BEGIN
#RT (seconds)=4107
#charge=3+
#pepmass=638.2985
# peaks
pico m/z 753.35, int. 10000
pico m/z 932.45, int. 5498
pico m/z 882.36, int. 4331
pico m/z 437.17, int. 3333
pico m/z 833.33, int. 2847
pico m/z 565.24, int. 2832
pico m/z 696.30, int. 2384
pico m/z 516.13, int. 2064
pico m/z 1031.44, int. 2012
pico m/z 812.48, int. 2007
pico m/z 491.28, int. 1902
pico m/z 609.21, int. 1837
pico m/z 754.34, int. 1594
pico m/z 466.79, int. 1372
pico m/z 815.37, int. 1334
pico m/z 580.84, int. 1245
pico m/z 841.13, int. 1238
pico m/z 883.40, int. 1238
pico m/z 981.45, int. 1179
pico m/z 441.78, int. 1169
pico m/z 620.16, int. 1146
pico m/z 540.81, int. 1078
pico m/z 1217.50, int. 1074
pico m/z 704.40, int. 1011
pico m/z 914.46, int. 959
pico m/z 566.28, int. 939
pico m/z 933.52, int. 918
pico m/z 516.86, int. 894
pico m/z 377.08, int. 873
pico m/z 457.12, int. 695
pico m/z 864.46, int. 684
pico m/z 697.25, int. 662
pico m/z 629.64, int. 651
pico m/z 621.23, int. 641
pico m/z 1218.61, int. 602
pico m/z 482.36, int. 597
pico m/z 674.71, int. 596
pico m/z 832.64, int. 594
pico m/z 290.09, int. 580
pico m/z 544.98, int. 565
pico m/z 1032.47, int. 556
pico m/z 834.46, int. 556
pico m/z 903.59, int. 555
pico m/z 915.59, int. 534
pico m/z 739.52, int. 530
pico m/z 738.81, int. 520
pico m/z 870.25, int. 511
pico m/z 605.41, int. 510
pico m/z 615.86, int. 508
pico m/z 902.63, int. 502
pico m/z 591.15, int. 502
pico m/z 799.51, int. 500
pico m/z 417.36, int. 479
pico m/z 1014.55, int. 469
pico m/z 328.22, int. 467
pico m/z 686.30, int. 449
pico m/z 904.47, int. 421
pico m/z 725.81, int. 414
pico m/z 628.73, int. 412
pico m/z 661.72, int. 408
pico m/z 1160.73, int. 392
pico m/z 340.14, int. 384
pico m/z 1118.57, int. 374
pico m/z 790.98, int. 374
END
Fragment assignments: no assignments
Leading candidate: none found
Neutral mass: 1911.874 Da

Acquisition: The sample comes from Granulicella sp. Sample conditions: strain: WH15; genome: CP042596; material: cells (cytosolic protein extract); time: day 4 of growth; medium: PSYL5 medium. Protease used: trypsin. Fragmentation by CID; spectra measured on LTQ Orbitrap Velos. Low-resolution MS/MS; allow 0.5 m/z on fragment masses.